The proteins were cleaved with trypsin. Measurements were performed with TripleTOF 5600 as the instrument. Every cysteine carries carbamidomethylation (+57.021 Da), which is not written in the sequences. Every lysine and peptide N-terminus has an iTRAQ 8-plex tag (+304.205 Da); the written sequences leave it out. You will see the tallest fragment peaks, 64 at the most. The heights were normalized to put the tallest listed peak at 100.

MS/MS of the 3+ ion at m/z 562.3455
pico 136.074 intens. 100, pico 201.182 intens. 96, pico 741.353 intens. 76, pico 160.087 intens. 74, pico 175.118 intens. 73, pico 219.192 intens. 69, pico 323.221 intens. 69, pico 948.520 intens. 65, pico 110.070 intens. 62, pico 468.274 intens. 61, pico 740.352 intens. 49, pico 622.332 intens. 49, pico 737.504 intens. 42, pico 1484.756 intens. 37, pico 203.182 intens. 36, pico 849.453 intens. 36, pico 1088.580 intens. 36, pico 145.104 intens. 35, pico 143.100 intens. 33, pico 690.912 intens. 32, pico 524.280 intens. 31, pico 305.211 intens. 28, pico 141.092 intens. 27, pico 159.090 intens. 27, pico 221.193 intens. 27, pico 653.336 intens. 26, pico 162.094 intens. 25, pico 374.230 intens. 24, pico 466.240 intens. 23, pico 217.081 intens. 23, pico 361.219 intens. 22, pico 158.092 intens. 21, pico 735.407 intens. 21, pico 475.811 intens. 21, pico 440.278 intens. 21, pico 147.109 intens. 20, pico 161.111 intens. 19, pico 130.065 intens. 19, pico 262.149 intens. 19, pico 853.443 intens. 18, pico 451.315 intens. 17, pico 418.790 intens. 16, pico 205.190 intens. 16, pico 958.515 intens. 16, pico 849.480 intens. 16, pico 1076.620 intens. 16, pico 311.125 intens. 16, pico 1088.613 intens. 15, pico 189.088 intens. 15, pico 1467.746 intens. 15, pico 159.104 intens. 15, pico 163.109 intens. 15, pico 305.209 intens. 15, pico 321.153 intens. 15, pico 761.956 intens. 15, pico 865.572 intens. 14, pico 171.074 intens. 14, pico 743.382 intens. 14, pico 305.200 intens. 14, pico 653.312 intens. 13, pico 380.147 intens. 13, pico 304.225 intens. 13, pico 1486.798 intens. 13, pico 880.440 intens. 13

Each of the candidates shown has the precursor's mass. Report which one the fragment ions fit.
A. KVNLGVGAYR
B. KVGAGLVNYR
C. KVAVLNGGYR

A, which is KVNLGVGAYR.

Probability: 99%
Ion assignments:
175.12 → y1
466.24 → y4
622.33 → y6
735.41 → y7
849.45 → y8
948.52 → y9
737.50 → b1
418.79 → b2^2
475.81 → b3^2
158.09 → y1-17
321.15 → y2-17
136.07 → immonium Y
305.21 → whole tag